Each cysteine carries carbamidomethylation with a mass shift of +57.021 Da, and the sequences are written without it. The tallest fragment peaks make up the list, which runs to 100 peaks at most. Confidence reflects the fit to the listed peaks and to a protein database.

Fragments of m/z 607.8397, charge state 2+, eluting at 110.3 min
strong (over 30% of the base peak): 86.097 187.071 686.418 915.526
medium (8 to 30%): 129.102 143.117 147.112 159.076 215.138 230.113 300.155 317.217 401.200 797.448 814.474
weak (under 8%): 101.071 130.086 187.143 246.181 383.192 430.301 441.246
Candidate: DALTQGAQLAVK
Reliability: 75%
Also possible: DALTQGAQIAVK [25%]
The I/L forms fit the peaks equally well.
Neutral mass: 1213.665 Da
Matched peaks under the best match: 86.097 [L/I immonium]; 101.071 [Q immonium]; 129.102 [y1-H2O]; 130.086 [y1-NH3]; 147.112 [y1]; 159.076 [a2]; 187.071 [b2]; 187.143 [internal-LT-CO]; 215.138 [internal-LT]; 230.113 [internal-TQ]; 246.181 [y2]; 300.155 [b3]; 317.217 [y3]; 383.192 [b4-H2O]; 401.200 [b4]; 430.301 [y4]; 686.418 [y7]; 797.448 [y8-NH3]; 814.474 [y8]; 915.526 [y9]

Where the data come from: The sample originates from Pseudomonas putida KT2440. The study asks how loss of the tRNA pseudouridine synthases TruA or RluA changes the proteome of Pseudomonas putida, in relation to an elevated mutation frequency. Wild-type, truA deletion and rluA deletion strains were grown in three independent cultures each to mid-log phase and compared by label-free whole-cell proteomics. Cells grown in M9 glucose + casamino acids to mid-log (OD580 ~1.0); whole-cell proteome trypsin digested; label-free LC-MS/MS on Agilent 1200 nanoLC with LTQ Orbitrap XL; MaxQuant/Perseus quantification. Recorded for this sample: strain: PaW85 (KT2440 isogenic); material: whole cells; genotype: wild type; medium: M9 glucose + casamino acids; time: mid-log phase. Protein cleavage by trypsin. MS instrument: LTQ Orbitrap XL.